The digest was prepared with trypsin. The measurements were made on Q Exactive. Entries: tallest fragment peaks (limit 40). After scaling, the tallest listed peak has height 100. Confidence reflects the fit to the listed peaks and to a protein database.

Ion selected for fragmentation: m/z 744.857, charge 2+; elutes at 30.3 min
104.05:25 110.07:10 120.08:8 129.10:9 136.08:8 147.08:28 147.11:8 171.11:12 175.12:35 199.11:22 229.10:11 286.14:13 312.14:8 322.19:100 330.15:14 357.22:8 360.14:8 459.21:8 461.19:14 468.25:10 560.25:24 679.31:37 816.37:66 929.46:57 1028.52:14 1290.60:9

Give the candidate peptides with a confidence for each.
{"TPMMVIHGGQDFR": "99%"}

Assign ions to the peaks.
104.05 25 M immonium
110.07 10 H immonium
120.08 8 F immonium
129.10 9 ?
136.08 8 ?
147.08 28 ?
147.11 8 ?
171.11 12 a2
175.12 35 y1
199.11 22 b2
229.10 11 int. PM
286.14 13 ?
312.14 8 b3-H2O
322.19 100 y2
330.15 14 b3
357.22 8 ?
360.14 8 int. PMM
459.21 8 ?
461.19 14 b4
468.25 10 ?
560.25 24 b5
679.31 37 y6
816.37 66 y7
929.46 57 y8
1028.52 14 y9
1290.60 9 y11

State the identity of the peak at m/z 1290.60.
Assignment for m/z 1290.60: y11, i.e. the last 11 residues (MMVIHGGQDFR), charge 1+.

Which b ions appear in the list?
b2, b3, b4 and b5.

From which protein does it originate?
Peptidase, S9C (Acylaminoacyl-peptidase) subfamily (MXAN_6601, Q1CY03), residues 663 to 675.

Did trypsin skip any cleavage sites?
Missed sites: 0.